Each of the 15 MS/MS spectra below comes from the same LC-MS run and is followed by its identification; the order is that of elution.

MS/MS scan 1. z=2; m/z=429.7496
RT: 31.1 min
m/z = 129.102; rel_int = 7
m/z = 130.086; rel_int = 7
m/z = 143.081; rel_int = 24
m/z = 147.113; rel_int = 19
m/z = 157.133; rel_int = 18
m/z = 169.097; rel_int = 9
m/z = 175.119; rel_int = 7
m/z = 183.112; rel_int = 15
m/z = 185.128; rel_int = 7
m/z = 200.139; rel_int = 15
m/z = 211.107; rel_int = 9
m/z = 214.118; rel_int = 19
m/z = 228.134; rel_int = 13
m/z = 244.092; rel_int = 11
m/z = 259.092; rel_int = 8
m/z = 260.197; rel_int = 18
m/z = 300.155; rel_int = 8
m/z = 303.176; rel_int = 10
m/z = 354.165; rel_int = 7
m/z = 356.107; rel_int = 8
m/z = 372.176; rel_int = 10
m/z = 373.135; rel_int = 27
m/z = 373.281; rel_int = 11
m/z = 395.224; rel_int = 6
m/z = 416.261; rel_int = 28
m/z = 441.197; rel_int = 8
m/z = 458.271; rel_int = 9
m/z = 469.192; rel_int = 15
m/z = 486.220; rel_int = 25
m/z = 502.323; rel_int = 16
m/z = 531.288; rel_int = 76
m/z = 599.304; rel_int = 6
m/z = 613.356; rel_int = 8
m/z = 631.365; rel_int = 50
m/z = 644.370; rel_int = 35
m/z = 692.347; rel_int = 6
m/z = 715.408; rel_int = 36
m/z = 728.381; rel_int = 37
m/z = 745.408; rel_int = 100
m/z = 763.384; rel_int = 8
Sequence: LNEEIIK
Assignment confidence: very high, 99%
Other possibilities: none close
Interpreted peaks:
129.102,y1-H2O+
130.086,y1-NH3+
147.113,y1+
200.139,a2+
211.107,b2-NH3+
228.134,b2+
244.092,internal-NE
259.092,internal-EE
260.197,y2+
354.165,internal-EEI-H2O
372.176,internal-EEI
373.135,internal-NEE
373.281,y3+
469.192,b4-NH3+
486.220,b4+
502.323,y4+
599.304,b5+
613.356,y5-H2O+
631.365,y5+
728.381,y6-NH3+
745.408,y6+

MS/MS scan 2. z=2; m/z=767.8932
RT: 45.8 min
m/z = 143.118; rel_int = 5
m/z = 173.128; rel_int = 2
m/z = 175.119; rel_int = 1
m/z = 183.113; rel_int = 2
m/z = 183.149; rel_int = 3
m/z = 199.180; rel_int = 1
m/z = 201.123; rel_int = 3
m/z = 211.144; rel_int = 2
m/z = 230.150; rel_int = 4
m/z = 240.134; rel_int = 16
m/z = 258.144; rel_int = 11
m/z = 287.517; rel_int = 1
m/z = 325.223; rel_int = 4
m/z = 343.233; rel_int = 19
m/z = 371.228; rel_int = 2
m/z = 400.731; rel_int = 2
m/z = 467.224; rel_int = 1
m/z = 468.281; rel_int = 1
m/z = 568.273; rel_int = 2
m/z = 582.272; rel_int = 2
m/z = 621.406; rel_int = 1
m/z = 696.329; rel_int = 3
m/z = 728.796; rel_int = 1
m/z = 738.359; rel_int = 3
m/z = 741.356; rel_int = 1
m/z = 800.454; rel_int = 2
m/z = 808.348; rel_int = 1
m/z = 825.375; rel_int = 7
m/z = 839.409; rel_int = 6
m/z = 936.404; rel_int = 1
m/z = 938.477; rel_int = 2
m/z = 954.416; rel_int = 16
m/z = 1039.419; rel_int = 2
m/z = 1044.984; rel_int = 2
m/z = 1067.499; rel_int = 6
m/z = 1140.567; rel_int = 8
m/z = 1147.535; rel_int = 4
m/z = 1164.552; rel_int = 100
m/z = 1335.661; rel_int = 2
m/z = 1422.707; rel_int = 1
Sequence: LSGIPIEEQTYER
Assignment confidence: very high, 99%
Other possibilities: none close
Interpreted peaks:
173.128,a2+
175.119,y1+
183.113,b2-H2O+
183.149,internal-IP-CO
201.123,b2+
211.144,internal-IP
230.150,a3+
240.134,b3-H2O+
258.144,b3+
343.233,a4+
371.228,b4+
467.224,y3+
468.281,b5+
568.273,y4+
696.329,y5+
808.348,y6-NH3+
825.375,y6+
936.404,y7-H2O+
954.416,y7+
1067.499,y8+
1147.535,y9-NH3+
1164.552,y9+

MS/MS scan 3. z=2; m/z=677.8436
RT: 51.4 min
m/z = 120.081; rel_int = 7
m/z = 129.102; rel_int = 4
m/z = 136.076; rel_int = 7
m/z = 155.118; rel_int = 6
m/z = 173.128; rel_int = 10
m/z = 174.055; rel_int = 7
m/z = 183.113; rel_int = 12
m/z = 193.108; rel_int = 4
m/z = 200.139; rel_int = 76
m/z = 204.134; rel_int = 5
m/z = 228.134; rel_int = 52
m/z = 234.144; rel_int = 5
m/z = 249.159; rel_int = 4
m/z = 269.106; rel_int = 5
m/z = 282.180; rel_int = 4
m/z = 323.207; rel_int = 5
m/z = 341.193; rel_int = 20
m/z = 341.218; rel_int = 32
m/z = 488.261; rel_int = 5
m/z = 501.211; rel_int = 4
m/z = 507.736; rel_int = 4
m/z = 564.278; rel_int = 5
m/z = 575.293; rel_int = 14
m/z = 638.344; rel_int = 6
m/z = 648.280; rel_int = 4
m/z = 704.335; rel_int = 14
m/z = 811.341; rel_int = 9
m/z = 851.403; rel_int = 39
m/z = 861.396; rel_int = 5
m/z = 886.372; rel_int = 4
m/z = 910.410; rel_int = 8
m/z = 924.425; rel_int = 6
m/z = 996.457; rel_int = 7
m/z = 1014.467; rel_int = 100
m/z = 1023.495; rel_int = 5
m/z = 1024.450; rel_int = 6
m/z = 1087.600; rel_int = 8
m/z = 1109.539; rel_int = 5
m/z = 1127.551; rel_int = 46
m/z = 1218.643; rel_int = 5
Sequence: NLIYFESFHGK
Assignment confidence: very high, 99%
Other possibilities: none close
Interpreted peaks:
120.081,immonium F
129.102,y1-H2O+
136.076,immonium Y
200.139,a2+
204.134,y2+
228.134,b2+
323.207,b3-H2O+
341.193,y3+
341.218,b3+
488.261,y4+
501.211,internal-ESFH
507.736,y8++
564.278,y9++
575.293,y5+
704.335,y6+
851.403,y7+
996.457,y8-H2O+
1014.467,y8+
1109.539,y9-H2O+
1127.551,y9+
Looks chimeric with: HMAQDIVDLVSK, 2+, precursor 678.35. Ions: y2+ 234.144, b2+ 269.106, b8+ 910.410, b9+ 1023.495, y10+ 1087.600, y11+ 1218.643

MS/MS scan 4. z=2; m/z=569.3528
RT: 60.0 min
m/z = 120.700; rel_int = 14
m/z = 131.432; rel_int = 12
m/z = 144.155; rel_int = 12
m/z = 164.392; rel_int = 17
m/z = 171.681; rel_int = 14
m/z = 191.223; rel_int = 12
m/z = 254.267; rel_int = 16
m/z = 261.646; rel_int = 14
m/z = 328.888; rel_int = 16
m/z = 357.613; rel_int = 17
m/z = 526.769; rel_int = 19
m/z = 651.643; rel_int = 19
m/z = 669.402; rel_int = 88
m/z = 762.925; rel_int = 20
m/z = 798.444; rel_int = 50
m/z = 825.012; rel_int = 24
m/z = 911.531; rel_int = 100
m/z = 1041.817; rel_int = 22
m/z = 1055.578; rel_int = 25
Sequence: LLLEPNGLIR
Assignment confidence: high, 90%
Other possibilities: none close
Interpreted peaks:
669.402,y6+
798.444,y7+
911.531,y8+

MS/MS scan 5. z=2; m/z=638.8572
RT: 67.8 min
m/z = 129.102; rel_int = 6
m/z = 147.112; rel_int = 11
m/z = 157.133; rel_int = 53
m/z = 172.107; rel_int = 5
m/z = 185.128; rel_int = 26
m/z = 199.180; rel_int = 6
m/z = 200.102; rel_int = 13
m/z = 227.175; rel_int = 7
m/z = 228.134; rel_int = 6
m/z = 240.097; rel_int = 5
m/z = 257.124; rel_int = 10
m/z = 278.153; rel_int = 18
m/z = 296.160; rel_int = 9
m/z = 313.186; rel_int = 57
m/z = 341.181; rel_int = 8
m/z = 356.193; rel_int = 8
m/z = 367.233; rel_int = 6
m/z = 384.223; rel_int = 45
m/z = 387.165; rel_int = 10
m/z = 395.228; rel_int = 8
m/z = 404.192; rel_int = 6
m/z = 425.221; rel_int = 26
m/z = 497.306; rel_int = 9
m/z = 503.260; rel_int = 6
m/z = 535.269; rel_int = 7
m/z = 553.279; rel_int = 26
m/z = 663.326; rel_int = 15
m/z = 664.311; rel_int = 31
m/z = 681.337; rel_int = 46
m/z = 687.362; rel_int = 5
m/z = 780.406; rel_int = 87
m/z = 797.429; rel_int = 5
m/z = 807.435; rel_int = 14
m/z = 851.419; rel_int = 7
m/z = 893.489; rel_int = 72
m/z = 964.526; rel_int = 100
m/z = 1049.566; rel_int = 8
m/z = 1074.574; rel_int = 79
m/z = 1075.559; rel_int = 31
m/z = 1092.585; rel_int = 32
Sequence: AIQALVQQFMK
Assignment confidence: very high, 99%
Other possibilities: none close
Interpreted peaks:
129.102,y1-H2O+
147.112,y1+
157.133,a2+
172.107,internal-QA-CO
185.128,b2+
200.102,internal-QA
228.134,internal-VQ
257.124,internal-QQ
278.153,y2+
296.160,b3-NH3+
313.186,b3+
356.193,internal-VQQ
384.223,b4+
404.192,internal-QQF
425.221,y3+
497.306,b5+
503.260,internal-VQQF
535.269,y4-H2O+
553.279,y4+
664.311,y5-NH3+
681.337,y5+
780.406,y6+
893.489,y7+
964.526,y8+
1075.559,y9-NH3+
1092.585,y9+

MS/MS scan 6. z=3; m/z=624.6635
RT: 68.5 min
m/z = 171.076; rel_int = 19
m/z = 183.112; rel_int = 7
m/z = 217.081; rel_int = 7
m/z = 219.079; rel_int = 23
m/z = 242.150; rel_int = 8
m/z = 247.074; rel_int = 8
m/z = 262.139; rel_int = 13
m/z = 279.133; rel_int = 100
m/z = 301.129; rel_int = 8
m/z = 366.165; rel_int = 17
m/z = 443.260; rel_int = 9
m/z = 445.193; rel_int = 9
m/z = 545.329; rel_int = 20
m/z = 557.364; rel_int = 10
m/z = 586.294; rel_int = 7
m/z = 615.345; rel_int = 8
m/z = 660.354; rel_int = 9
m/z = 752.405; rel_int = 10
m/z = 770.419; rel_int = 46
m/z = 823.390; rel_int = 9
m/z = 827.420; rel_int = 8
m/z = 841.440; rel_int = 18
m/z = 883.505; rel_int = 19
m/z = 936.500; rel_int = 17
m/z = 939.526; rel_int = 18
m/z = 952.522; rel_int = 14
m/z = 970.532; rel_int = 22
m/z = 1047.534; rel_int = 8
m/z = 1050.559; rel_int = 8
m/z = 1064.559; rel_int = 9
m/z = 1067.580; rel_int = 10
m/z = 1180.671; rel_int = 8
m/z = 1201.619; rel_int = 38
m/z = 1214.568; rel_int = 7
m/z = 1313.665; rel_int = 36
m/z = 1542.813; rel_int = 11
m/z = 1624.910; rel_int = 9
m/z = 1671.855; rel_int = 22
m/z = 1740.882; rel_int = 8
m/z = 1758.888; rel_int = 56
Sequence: ISEVELHQYIDGLIDK
Assignment confidence: very high, 99%
Other possibilities: none close
Interpreted peaks:
183.112,b2-H2O+
262.139,y2+
445.193,internal-SEVE
545.329,y5+
660.354,y6+
827.420,y14-H2O++
936.500,y8+
1047.534,y9-NH3+
1064.559,y9+
1201.619,y10+
1542.813,y13+
1671.855,y14+
1740.882,y15-H2O+
1758.888,y15+

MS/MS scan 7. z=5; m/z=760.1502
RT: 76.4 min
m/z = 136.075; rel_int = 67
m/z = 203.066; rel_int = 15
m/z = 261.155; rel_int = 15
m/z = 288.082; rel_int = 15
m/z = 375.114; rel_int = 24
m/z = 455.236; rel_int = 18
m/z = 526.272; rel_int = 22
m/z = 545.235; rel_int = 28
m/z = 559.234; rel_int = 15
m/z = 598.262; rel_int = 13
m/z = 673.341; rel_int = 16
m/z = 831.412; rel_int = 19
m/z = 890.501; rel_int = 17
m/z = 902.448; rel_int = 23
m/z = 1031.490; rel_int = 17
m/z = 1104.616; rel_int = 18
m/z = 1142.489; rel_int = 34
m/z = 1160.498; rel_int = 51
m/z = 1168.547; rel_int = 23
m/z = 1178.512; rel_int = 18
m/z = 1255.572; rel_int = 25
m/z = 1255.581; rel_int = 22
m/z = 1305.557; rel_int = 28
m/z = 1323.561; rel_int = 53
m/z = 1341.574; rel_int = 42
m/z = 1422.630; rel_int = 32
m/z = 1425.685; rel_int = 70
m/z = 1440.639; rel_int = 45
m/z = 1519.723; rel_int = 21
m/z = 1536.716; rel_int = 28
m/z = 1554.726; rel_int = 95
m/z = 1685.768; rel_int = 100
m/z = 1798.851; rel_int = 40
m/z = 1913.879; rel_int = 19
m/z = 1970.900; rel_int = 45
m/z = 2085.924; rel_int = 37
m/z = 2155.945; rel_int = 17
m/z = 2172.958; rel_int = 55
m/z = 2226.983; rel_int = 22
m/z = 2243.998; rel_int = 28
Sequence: EGYNVVDHYTYVLASDGDLMEGISHEAASFAGHNK
Assignment confidence: very high, 99%
Other possibilities: none close
Interpreted peaks:
136.075,immonium Y
203.066,internal-SD
261.155,y2+
288.082,internal-DGD
375.114,internal-SDGD
455.236,y4+
526.272,y5+
545.235,b5-H2O+
673.341,y6+
831.412,y8+
902.448,y9+
1031.490,y10+
1160.498,b10-H2O+
1168.547,y11+
1178.512,b10+
1255.581,y12+
1323.561,b11-H2O+
1341.574,b11+
1422.630,b12-H2O+
1425.685,y14+
1440.639,b12+
1554.726,y15+
1685.768,y16+
1798.851,y17+
1913.879,y18+
1970.900,y19+
2085.924,y20+
2155.945,y21-NH3+
2172.958,y21+
2226.983,y22-NH3+
2243.998,y22+

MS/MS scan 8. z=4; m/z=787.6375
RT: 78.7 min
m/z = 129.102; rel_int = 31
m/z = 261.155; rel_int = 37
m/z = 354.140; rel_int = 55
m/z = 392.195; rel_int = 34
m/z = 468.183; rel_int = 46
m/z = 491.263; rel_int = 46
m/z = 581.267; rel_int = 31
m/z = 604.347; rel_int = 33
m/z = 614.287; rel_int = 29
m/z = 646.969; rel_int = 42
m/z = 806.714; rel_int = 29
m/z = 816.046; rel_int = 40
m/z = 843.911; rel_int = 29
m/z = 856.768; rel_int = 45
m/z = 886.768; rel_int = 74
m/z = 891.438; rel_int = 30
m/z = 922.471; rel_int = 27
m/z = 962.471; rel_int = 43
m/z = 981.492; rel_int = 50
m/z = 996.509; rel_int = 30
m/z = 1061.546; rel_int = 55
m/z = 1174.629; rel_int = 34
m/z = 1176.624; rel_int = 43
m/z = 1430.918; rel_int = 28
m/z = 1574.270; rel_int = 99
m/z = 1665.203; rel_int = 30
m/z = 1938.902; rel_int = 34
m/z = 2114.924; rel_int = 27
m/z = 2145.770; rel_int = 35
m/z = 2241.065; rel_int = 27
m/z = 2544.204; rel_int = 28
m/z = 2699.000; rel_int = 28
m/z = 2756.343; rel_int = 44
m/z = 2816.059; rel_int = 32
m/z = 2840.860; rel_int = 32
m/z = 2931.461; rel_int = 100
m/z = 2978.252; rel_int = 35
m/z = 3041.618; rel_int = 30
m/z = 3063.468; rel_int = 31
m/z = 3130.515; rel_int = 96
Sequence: SEHNITIISITHDLSEAMEADHVIVMNK
Assignment confidence: high, 90%
Other possibilities: none close
Interpreted peaks:
129.102,y1-H2O+
261.155,y2+
354.140,b3+
392.195,y3+
468.183,b4+
491.263,y4+
581.267,b5+
604.347,y5+
646.969,y17+++
843.911,y15++
1574.270,precursor++
1938.902,y17+
2544.204,b23+
2756.343,b25+
2931.461,y26+

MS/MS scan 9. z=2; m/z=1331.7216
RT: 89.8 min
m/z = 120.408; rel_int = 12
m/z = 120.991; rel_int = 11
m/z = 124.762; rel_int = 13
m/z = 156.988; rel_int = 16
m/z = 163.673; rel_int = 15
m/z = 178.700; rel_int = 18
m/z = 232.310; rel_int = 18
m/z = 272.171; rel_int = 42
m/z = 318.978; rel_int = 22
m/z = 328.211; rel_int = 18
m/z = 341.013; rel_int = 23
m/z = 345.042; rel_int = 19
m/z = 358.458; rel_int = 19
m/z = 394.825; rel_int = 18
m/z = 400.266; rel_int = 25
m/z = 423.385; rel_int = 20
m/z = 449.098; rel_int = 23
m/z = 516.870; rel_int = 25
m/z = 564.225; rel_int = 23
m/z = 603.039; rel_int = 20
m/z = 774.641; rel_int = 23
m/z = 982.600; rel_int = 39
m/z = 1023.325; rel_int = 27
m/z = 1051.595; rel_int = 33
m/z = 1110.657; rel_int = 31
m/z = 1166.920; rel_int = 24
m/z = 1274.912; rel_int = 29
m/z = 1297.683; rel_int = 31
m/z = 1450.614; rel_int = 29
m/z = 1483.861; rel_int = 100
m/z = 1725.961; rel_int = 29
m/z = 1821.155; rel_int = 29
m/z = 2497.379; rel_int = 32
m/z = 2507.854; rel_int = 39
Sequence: IGEFDYVLNQPLYQLIEQVKPR
Assignment confidence: high, 90%
Other possibilities: none close
Interpreted peaks:
272.171,y2+
400.266,y3+
982.600,y8+
1110.657,y9+
1483.861,y12+
1725.961,y14+

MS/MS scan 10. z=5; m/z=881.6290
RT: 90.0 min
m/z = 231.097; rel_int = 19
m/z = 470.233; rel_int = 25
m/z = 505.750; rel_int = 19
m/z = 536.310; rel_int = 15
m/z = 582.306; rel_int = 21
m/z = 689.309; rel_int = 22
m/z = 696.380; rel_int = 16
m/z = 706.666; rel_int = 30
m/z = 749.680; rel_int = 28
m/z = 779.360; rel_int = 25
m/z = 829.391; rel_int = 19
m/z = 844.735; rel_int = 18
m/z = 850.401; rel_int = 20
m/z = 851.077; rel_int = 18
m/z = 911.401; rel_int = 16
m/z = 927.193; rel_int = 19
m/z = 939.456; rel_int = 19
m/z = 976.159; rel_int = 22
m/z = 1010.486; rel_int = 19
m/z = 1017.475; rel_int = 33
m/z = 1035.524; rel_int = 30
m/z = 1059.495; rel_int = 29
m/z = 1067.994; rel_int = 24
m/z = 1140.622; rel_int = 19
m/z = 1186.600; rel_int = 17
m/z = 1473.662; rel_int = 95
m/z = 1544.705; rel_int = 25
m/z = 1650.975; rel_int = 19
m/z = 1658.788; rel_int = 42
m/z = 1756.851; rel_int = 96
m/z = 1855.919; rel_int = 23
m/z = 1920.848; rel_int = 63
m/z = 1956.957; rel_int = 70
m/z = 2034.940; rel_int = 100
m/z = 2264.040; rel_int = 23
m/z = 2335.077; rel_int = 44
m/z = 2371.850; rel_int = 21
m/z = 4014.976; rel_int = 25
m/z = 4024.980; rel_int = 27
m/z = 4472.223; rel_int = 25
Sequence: HISPFIEDAVEQMHNDGITEAITVVLAPHYSSFSVGSYDK
Assignment confidence: high, 90%
Other possibilities: none close
Interpreted peaks:
231.097,internal-TE
470.233,b8++
505.750,b9++
582.306,b5+
829.391,y15++
850.401,b23+++
939.456,b8+
1010.486,b9+
1017.475,b18++
1035.524,y19++
1059.495,b19-NH3++
1067.994,b19++
1473.662,y13+
1544.705,y14+
1756.851,y16+
1855.919,y17+
1920.848,b17+
1956.957,y18+
2264.040,b20+
2335.077,b21+

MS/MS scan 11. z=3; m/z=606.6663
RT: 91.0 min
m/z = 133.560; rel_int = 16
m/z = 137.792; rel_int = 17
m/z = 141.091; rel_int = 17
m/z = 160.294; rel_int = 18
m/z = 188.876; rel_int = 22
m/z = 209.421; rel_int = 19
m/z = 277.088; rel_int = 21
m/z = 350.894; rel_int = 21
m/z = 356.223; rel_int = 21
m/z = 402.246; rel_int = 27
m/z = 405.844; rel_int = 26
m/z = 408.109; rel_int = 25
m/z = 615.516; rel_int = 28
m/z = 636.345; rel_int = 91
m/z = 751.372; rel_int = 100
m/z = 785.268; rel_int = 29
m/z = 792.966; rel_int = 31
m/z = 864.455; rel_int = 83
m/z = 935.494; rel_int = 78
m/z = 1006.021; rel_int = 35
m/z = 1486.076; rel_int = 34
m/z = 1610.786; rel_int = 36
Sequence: IMLPDVTIALDYALNR
Assignment confidence: high, 90%
Other possibilities: none close
Interpreted peaks:
402.246,y3+
636.345,y5+
751.372,y6+
864.455,y7+
935.494,y8+

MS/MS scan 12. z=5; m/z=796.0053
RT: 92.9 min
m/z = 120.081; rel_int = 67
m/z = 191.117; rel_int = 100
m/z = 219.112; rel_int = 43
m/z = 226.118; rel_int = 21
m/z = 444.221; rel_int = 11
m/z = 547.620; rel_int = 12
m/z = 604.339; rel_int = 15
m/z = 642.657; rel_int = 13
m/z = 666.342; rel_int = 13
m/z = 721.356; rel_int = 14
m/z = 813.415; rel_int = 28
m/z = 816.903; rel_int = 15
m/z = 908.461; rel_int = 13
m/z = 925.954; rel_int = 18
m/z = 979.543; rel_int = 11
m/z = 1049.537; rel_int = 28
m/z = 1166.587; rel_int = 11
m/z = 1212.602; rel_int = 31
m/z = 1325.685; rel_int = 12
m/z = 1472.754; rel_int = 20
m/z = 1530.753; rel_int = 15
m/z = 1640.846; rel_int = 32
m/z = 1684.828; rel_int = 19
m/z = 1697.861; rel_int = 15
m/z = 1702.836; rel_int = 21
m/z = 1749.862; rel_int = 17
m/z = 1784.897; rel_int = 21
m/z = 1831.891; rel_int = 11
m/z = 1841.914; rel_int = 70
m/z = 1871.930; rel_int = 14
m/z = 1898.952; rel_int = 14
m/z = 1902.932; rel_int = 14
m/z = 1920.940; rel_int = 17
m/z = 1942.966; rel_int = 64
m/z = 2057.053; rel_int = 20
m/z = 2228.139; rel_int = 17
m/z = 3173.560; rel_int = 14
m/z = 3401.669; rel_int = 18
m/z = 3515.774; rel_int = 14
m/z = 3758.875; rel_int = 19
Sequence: AFGSVIEVSEDHLHQVTAITGSGPAFLYHVFEQYVK
Assignment confidence: high, 90%
Other possibilities: none close
Interpreted peaks:
120.081,immonium F
191.117,a2+
219.112,b2+
226.118,internal-GPA
444.221,b5-H2O+
547.620,y13+++
666.342,y5+
813.415,y6+
1049.537,y8+
1212.602,y9+
1325.685,y10+
1472.754,y11+
1640.846,y13+
1697.861,y14+
1784.897,y15+
1831.891,b17-H2O+
1841.914,y16+
1902.932,b18-H2O+
1920.940,b18+
1942.966,y17+
2228.139,y20+
3173.560,y28+
3401.669,y30+

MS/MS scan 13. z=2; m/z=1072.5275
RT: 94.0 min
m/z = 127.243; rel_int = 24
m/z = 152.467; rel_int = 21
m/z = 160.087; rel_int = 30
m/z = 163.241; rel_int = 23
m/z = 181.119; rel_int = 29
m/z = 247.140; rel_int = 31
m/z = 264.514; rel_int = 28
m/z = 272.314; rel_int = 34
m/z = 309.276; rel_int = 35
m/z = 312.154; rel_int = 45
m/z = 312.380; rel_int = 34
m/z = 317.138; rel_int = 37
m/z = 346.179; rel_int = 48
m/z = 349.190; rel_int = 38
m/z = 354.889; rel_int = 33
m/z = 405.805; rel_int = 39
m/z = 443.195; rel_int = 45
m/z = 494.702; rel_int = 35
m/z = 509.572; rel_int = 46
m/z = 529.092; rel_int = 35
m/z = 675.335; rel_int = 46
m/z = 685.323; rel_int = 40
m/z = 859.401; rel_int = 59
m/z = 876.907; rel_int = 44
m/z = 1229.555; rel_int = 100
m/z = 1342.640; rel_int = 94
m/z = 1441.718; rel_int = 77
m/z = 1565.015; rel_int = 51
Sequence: DLTMLEVLNQQFAEYAMK
Assignment confidence: high, 90%
Other possibilities: none close
Interpreted peaks:
312.154,b3-H2O+
346.179,internal-LTM
349.190,y3+
443.195,b4-H2O+
685.323,b6-H2O+
859.401,y7+
1229.555,y10+
1342.640,y11+
1441.718,y12+

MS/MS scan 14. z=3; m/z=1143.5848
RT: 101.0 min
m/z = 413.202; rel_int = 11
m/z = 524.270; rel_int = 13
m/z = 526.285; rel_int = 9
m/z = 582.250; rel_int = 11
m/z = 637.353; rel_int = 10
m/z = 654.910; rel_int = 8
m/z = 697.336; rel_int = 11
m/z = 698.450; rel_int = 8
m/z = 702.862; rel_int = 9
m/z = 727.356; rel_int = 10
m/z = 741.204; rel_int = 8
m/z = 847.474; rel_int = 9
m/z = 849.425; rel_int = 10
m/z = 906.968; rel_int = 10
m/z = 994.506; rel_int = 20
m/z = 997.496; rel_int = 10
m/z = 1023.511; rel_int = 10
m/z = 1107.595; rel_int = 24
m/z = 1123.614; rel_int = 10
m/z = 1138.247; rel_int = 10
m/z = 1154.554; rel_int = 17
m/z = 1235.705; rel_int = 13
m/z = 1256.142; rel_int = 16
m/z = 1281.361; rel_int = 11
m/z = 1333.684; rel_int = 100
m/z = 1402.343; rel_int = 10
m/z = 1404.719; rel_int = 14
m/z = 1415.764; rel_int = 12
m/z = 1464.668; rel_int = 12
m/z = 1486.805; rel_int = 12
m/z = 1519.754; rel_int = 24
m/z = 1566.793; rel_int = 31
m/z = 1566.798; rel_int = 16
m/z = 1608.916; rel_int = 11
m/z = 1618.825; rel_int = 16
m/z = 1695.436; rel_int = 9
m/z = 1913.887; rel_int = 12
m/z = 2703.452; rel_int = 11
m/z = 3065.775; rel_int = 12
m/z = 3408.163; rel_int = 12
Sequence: LSETIINLTHITDDMLVDAPEIEEVLTEFK
Assignment confidence: high, 90%
Other possibilities: none close
Interpreted peaks:
413.202,b4-H2O+
524.270,y4+
526.285,b5-H2O+
637.353,y5+
697.336,internal-PEIEEV
702.862,y12++
849.425,b15++
994.506,y8+
1107.595,y9+
1235.705,b11+
1333.684,y11+
1404.719,y12+
1519.754,y13+
1566.798,b14+
1618.825,y14+

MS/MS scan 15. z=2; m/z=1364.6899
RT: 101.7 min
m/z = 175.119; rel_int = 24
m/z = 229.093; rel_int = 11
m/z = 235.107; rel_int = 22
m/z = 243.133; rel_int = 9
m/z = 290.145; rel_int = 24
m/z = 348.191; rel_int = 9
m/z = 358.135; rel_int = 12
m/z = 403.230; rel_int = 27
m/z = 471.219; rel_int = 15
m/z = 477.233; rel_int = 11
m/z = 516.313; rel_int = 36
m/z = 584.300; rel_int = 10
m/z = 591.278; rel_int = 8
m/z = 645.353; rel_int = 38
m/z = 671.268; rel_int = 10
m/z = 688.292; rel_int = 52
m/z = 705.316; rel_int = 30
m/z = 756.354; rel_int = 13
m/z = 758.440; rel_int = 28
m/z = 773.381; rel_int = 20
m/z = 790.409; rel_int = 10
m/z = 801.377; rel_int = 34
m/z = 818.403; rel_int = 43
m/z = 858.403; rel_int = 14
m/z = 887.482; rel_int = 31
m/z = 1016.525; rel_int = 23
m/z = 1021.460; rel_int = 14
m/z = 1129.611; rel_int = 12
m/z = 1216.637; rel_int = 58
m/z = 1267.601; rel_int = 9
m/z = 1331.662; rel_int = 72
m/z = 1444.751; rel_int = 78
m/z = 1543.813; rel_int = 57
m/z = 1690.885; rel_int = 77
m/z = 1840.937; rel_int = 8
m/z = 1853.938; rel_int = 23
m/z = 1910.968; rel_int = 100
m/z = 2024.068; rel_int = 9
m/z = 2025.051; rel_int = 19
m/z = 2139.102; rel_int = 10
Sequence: YALENNIGYFVIDSLEEIELIDR
Assignment confidence: very high, 99%
Other possibilities: none close
Interpreted peaks:
175.119,y1+
229.093,internal-NN
235.107,b2+
243.133,internal-LE
290.145,y2+
348.191,b3+
358.135,internal-ENN
403.230,y3+
471.219,internal-LENN
477.233,b4+
516.313,y4+
591.278,b5+
645.353,y5+
688.292,b6-NH3+
705.316,b6+
758.440,y6+
790.409,a7+
801.377,b7-NH3+
818.403,b7+
858.403,b8-NH3+
887.482,y7+
1016.525,y8+
1021.460,b9-NH3+
1129.611,y9+
1216.637,y10+
1267.601,b11-NH3+
1331.662,y11+
1444.751,y12+
1543.813,y13+
1690.885,y14+
1853.938,y15+
1910.968,y16+
2024.068,y17+

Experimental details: Biological source: Staphylococcus aureus. The study asks how host-mediated stress (acidic pH, neutrophils, murine abscesses) and antibiotic treatment promote antibiotic-tolerant persisters in Staphylococcus aureus. Proteomics of insoluble protein fractions was used to link protein aggregation with dormancy and regrowth. The sample: extract: insoluble protein fraction, trypsin digest. The peptides result from digestion with trypsin. The instrument in this experiment was Q Exactive.